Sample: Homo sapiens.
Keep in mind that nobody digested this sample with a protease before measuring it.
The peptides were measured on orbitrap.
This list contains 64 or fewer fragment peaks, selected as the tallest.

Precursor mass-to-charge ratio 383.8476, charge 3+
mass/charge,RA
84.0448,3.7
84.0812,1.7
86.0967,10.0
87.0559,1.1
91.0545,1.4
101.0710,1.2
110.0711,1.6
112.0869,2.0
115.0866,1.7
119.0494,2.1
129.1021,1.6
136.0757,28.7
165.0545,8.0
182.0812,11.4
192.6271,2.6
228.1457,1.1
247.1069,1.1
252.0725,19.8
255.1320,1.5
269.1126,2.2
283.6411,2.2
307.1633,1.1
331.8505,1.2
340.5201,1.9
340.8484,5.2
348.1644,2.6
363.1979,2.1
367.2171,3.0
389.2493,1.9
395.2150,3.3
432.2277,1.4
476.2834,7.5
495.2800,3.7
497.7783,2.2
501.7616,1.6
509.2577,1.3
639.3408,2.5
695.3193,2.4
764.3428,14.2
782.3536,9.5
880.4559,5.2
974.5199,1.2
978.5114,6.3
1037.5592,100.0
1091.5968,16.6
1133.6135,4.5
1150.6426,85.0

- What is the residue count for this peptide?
  Length: 10 residues.

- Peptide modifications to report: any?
  No modifications to list.

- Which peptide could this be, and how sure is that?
  RTHNGESVSY (very high)

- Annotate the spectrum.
  Imm-Y = 136.0757, b7-H2O+ = 764.3428, y1+ = 182.0812, b7+ = 782.3536, Imm-E-H2O = 84.0448, b3+ = 395.2150, a3+ = 367.2171, b6++ = 348.1644, b6+ = 695.3193, y2+ = 269.1126, b5++ = 283.6411, Imm-R-NH3 = 112.0869, Imm-H = 110.0711, b4++ = 255.1320, b4+ = 509.2577, Imm-N = 87.0559

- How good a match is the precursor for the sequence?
  The calculated m/z comes out at 383.8476, for an error of -0.1 ppm.

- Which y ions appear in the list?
  y1 and y2.

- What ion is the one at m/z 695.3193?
  The peak at m/z 695.3193 is the ion b6+, which here means the first 6 residues (RTHNGE), charge 1+.